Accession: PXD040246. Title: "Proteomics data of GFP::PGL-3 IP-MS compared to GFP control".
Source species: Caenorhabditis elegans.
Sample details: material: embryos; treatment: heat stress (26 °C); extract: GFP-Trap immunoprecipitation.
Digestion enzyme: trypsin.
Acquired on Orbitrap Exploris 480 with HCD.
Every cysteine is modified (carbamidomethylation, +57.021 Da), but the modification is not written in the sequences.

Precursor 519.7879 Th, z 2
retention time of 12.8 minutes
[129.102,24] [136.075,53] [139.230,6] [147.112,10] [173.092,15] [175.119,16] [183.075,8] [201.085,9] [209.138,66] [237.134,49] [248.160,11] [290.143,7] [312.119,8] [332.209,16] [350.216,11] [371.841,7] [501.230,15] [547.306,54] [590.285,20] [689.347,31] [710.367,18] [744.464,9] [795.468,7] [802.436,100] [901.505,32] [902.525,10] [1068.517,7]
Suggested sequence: HVLVAEGSAR (very strong, 99%)
Modified residues: none
Chemical formula: C44H75N15O14
Theoretical neutral mass: 1037.5618 Da
Intensity explained: 60%
Cleavages seen: 5 of 9
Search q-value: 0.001
Protein: Tenascin (CELE_F46F11.7, P91307)
Protein positions: 81-90
Protein's organism: Caenorhabditis elegans
Neutral mass: 1037.561 Da
Marked peaks: AE-CO internal 173.092 | y(1) 175.119 | AE-H2O internal 183.075 | AE internal 201.085 | a(2) 209.138 | b(2) 237.134 | b(3)-H2O 332.209 | b(3) 350.216 | y(6) 590.285 | y(7) 689.347 | y(8) 802.436 | y(9) 901.505